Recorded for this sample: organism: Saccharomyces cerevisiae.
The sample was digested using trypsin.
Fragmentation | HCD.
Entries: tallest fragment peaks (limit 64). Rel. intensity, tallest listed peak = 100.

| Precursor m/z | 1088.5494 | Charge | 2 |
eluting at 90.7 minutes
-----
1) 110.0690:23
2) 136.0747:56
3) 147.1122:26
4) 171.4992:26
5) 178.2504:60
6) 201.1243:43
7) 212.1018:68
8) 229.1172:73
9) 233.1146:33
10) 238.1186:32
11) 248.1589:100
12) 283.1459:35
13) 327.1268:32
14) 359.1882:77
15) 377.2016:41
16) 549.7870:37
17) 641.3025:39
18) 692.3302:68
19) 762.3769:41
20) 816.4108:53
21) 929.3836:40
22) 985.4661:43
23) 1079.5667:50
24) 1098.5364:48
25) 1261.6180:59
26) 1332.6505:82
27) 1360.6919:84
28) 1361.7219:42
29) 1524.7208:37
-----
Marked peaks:
248.16 → y2
1360.69 → b12
359.19 → y3-H2O
229.12 → int EV
1261.62 → b11
136.07 → immonium Y
816.41 → y6
1098.54 → b10
985.47 → b9
201.12 → int EV-CO
762.38 → b13++
377.20 → y3
549.79 → b10++
147.11 → y1
Peptide call: LRDEVSGNNLYVYYIETK
Match confidence: 90%
Modified residues: none
Chemical formula: C98H150N24O32
Calculated mass: 2175.0848 Da
Intensity explained: 54%
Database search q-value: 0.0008
Order not shown by the fragments: L1-N9, Y14-I15